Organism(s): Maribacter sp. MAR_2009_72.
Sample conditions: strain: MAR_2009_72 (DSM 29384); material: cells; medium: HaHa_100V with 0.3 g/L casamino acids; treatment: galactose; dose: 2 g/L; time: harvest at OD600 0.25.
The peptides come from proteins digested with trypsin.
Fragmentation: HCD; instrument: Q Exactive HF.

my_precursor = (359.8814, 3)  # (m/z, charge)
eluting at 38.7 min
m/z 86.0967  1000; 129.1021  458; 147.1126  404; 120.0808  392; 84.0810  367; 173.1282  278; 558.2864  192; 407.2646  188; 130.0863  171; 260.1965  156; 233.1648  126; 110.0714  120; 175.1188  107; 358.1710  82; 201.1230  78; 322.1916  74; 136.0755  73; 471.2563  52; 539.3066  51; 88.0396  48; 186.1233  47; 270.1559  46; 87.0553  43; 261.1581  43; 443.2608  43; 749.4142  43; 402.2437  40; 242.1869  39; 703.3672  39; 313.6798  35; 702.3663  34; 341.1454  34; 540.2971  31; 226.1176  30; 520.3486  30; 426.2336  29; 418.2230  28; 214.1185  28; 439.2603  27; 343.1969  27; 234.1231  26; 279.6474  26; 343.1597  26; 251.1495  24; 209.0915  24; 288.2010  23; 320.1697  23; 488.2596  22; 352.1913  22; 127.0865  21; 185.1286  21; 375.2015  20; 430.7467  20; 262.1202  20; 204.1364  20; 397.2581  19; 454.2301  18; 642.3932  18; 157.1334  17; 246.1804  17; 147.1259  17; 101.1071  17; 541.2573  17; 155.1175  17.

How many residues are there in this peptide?
9 residues long.

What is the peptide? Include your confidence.
SLKNDLFLK
Assignment confidence: 0.99

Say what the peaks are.
imm. L/I 86.0967
y1-H2O 129.1021
y1 147.1126
imm. F 120.0808
imm. K-NH3 84.0810
a2 173.1282
b5 558.2864
y3 407.2646
y1-NH3 130.0863
y2 260.1965
internal LF-CO 233.1648
internal KND 358.1710
b2 201.1230
imm. D 88.0396
imm. N 87.0553
internal LF 261.1581
b4 443.2608
y6 749.4142
y2-H2O 242.1869
y4 520.3486
b4-NH3 426.2336
y7^2 439.2603
b5^2 279.6474
internal NDL 343.1597
y7-NH3^2 430.7467
y3^2 204.1364
imm. K 101.1071
b5-NH3 541.2573
Probable second peptide in the scan: LDKNFLYHNLR, 4+, precursor 358.95. Ions: y1 175.1188, y2 288.2010, y3 402.2437, b4 471.2563, y4 539.3066, y5 702.3663